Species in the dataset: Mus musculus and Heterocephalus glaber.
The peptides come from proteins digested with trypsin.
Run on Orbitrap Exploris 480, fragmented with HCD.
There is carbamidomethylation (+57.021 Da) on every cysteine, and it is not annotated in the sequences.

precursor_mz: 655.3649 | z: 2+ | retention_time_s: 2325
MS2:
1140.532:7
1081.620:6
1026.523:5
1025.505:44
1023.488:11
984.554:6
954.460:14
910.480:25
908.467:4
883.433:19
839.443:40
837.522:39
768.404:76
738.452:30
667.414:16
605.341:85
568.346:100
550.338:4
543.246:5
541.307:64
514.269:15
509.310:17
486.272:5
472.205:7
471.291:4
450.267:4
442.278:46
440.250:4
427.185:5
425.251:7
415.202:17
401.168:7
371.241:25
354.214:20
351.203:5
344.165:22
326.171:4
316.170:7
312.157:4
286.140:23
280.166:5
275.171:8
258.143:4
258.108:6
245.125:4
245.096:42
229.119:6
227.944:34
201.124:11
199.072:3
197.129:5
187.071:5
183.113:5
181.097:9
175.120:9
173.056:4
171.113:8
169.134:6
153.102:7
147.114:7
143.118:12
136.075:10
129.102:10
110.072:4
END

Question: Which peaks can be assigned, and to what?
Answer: 129.102 [y1-H2O], 147.114 [y1], 201.124 [a2], 229.119 [b2], 258.143 [y3-NH3], 275.171 [y3], 326.171 [b3], 344.165 [int(VPM(+15.99))], 351.203 [int(PPVG)], 415.202 [int(PM(+15.99)VA)], 471.291 [y5], 509.310 [y11-CH4SO++], 514.269 [int(PM(+15.99)VAV)], 541.307 [y11++], 568.346 [y6], 667.414 [y7], 738.452 [y8], 837.522 [y9], 839.443 [b8], 984.554 [y10], 1081.620 [y11]

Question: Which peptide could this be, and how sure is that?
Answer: EVPM(+15.99)VAVPPVGAK
Match probability: 98%
Other possibilities: none found

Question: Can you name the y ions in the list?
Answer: y1, y3, y5, y6, y7, y8, y9, y10 and y11.